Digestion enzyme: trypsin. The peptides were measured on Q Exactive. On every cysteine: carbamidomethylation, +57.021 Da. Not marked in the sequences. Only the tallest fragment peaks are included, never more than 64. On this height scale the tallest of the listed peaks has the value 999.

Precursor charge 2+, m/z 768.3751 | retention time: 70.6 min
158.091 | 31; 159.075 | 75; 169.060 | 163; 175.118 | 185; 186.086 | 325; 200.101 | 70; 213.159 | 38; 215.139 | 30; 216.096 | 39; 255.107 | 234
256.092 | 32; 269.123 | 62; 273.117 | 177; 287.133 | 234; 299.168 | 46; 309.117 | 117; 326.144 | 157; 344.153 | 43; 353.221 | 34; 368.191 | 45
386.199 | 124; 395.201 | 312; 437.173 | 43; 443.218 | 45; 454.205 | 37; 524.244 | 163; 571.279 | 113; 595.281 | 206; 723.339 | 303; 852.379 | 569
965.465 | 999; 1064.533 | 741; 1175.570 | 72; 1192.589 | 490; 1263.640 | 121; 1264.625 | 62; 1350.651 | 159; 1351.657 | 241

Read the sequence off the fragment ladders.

The precursor sits at m/z 768.3751 with charge 2+, so the neutral mass is 1534.736 Da.

The y ions, taken from the C-terminus, build up from water plus a proton (19.018):
y1 175.118: +156.100 = R
y3 395.201: +220.083 = a mass that would fit G + Y
y4 524.244: +129.043 = E
y5 595.281: +71.037 = A
y6 723.339: +128.058 = Q
y7 852.379: +129.040 = E
y8 965.465: +113.086 = L/I
y9 1064.533: +99.068 = V
y10 1192.589: +128.056 = Q
y12 1350.651: +158.062 = a mass that would fit A + S, or G + T
What remains between the final y ion and the whole peptide (MH+)? 185.09 = a mass that would fit A + N, or G + Q

b ladder as read from the N-terminus, with a proton (1.007) as the base:
b2 186.086: +185.079 = a mass that would fit A + N, or G + Q
b3 273.117: +87.031 = S
b4 344.153: +71.036 = A
b6 571.279: +227.126 = a mass that would fit A + R, or L/I + N, or Q + V

Result: [185.079]SAQVLEQAE[220.083]R, incomplete where a mass is shown. L = Leu or Ile.

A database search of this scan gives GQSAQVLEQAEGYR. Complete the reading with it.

Gap 185.079 -> GQ (185.080)
Gap 220.083 -> GY (220.085)
The peptide's calculated mass is 1534.738 Da.

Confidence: 99%
What each peak is:
- 175.118: y1
- 395.201: y3
- 524.244: y4
- 595.281: y5
- 723.339: y6
- 852.379: y7
- 965.465: y8
- 1064.533: y9
- 1192.589: y10
- 1350.651: y12
- 186.086: b2
- 273.117: b3
- 344.153: b4
- 571.279: b6
- 1175.570: y10-NH3
- 169.060: b2-NH3
- 255.107: b3-H2O
- 256.092: b3-NH3
- 326.144: b4-H2O
- 454.205: b5-H2O
- 158.091: a2
- 159.075: internal SA
- 200.101: internal AQ
- 213.159: internal VL
- 216.096: internal QS
- 269.123: internal QSA-H2O
- 287.133: internal QSA
- 299.168: internal AQV
- 386.199: internal SAQV
- 1351.657: y12 M+1